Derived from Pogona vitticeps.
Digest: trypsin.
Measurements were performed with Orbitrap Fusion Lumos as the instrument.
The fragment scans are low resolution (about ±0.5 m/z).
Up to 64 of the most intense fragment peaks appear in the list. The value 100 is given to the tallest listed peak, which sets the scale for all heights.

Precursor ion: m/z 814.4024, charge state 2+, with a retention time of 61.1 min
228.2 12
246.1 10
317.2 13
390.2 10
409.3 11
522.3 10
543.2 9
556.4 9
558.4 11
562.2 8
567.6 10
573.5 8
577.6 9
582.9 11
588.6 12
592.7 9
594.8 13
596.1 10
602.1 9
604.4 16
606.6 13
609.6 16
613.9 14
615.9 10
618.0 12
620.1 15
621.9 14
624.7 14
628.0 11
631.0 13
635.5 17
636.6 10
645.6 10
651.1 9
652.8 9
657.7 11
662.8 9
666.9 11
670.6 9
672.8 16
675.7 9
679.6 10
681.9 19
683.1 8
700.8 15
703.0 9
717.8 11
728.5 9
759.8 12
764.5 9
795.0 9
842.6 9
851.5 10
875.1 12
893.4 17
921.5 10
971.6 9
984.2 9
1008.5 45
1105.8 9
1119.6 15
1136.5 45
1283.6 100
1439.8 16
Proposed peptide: STGVFQDEELLFSR
Assignment confidence: 99%
Runners-up: none close
PTMs: none
Chemical formula: C72H110N18O25
Calculated monoisotopic mass: 1626.7890 Da
Intensity explained: 36%
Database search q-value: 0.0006
From protein: WASH complex subunit 2A-like isoform X1 (LOC110087776, A0A6J0UX68)
Location: 766-779
Taxon: Pogona vitticeps
Neutral mass: 1626.790 Da
Residues the ladder does not order: S1-T2, F12-R14
Peak labels: 409.3 -> y3, 522.3 -> y4, 635.5 -> y5, 764.5 -> y6, 893.4 -> y7, 1008.5 -> y8, 1136.5 -> y9, 1283.6 -> y10, 1439.8 -> y12, 246.1 -> b3, 1119.6 -> y9-NH3, 228.2 -> b3-H2O, 317.2 -> a4